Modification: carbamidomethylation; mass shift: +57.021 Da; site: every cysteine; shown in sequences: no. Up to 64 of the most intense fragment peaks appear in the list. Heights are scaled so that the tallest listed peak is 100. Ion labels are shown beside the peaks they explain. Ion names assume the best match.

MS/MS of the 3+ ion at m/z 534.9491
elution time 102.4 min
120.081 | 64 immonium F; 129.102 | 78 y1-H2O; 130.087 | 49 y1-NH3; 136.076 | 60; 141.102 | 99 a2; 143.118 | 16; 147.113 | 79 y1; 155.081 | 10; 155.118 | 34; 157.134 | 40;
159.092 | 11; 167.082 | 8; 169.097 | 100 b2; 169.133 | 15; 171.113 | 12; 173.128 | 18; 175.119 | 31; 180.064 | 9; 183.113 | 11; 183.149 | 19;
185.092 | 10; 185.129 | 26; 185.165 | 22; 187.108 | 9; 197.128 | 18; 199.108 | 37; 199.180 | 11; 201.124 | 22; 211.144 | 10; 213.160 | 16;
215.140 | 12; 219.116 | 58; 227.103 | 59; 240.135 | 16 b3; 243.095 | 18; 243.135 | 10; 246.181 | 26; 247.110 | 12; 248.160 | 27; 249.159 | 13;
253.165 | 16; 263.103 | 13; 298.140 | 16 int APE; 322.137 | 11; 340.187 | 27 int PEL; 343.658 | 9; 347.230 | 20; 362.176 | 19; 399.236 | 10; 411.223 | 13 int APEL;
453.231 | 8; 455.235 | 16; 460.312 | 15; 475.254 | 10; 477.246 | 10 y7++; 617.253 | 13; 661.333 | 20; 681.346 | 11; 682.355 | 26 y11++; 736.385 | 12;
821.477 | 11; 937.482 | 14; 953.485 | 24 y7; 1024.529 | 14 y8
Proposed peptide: APAPELAP(ox)FRDQFK
Reliability: very low
Could also be: -

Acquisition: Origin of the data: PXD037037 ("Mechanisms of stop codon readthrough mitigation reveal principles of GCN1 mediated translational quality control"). The study's record names Caenorhabditis elegans and Homo sapiens. The study examines how metazoan cells clear proteins made by stop codon readthrough into the 3′UTR, involving the BAG6 chaperone complex and the ribosome collision sensor GCN1. Proteomics covers affinity pull-downs (GFP-Trap interactome and mRNA pull-down of a YFP reporter) from C. elegans and samples from human HEK293 cells. The enzyme used for digestion was trypsin. The spectra come from Q Exactive HF, and fragmentation was by HCD.